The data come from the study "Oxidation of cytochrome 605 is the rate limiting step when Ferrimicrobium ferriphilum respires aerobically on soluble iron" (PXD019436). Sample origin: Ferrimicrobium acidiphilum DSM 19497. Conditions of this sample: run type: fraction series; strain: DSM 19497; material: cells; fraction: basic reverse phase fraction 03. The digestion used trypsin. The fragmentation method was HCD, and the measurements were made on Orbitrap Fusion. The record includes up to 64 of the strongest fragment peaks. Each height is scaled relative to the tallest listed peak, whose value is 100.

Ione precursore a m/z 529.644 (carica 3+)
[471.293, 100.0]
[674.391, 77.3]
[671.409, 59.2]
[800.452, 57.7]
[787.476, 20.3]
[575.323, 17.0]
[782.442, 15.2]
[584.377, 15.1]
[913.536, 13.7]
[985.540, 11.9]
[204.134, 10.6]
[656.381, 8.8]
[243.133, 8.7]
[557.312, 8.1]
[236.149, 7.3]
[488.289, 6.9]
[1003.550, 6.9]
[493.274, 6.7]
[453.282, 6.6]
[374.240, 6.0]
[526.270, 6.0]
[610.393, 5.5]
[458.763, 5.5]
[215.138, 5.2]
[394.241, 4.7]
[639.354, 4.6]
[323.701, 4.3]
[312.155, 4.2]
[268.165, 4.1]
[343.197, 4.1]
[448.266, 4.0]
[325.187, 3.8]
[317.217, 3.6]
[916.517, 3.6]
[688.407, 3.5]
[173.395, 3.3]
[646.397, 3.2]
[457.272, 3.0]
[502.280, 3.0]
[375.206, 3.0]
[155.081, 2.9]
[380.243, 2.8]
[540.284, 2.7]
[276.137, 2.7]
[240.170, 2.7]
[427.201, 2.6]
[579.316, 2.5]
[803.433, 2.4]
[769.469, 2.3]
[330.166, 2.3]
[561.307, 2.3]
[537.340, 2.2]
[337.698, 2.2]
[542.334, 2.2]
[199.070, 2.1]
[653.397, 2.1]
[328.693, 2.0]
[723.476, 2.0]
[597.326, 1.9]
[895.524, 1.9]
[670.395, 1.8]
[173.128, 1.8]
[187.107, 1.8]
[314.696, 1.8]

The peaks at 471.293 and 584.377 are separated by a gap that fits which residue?
Measured gap 113.084 versus residue mass 113.084: a match to leucine or isoleucine (L/I).

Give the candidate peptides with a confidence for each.
M(ox)KVLSVLESLPGIGK
Probability correct: 99%
Next best: none

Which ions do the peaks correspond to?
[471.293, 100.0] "y5"
[674.391, 77.3] "b6"
[671.409, 59.2] "y7"
[800.452, 57.7] "y8"
[787.476, 20.3] "b7"
[575.323, 17.0] "b5"
[782.442, 15.2] "y8-H2O"
[584.377, 15.1] "y6"
[913.536, 13.7] "y9"
[985.540, 11.9] "b9-H2O"
[204.134, 10.6] "y2"
[656.381, 8.8] "b6-H2O"
[243.133, 8.7] "int. LE"
[557.312, 8.1] "b5-H2O"
[236.149, 7.3] "y5(2+)"
[488.289, 6.9] "b4"
[1003.550, 6.9] "b9"
[493.274, 6.7] "b9-H2O(2+)"
[453.282, 6.6] "unknown"
[374.240, 6.0] "y4"
[526.270, 6.0] "unknown"
[610.393, 5.5] "b6-CH4SO"
[458.763, 5.5] "b8(2+)"
[215.138, 5.2] "int. LE-CO"
[394.241, 4.7] "b7(2+)"
[639.354, 4.6] "unknown"
[323.701, 4.3] "unknown"
[312.155, 4.2] "int. LES-H2O"
[268.165, 4.1] "int. LPG"
[343.197, 4.1] "unknown"
[448.266, 4.0] "y9-H2O(2+)"
[325.187, 3.8] "int. PGIG"
[317.217, 3.6] "y3"
[916.517, 3.6] "b8"
[688.407, 3.5] "unknown"
[173.395, 3.3] "unknown"
[646.397, 3.2] "a6"
[457.272, 3.0] "y9(2+)"
[502.280, 3.0] "b9(2+)"
[375.206, 3.0] "b3"
[155.081, 2.9] "int. PG"
[380.243, 2.8] "unknown"
[540.284, 2.7] "unknown"
[276.137, 2.7] "b2"
[240.170, 2.7] "unknown"
[427.201, 2.6] "unknown"
[579.316, 2.5] "unknown"
[803.433, 2.4] "unknown"
[769.469, 2.3] "b7-H2O"
[330.166, 2.3] "int. LES"
[561.307, 2.3] "unknown"
[537.340, 2.2] "unknown"
[337.698, 2.2] "b6(2+)"
[542.334, 2.2] "unknown"
[199.070, 2.1] "unknown"
[653.397, 2.1] "y7-H2O"
[328.693, 2.0] "b6-H2O(2+)"
[723.476, 2.0] "b7-CH4SO"
[597.326, 1.9] "unknown"
[895.524, 1.9] "y9-H2O"
[670.395, 1.8] "unknown"
[173.128, 1.8] "unknown"
[187.107, 1.8] "y2-NH3"
[314.696, 1.8] "unknown"

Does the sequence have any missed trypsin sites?
1, on the C-terminal side of K2.

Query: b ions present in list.
b2, b3, b4, b5, b6, b7, b8 and b9.

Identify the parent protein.
Integration host factor-like helix-two turn-helix domain-containing protein (FEAC_19520, A0A0D8FVS0), residues 56 to 70.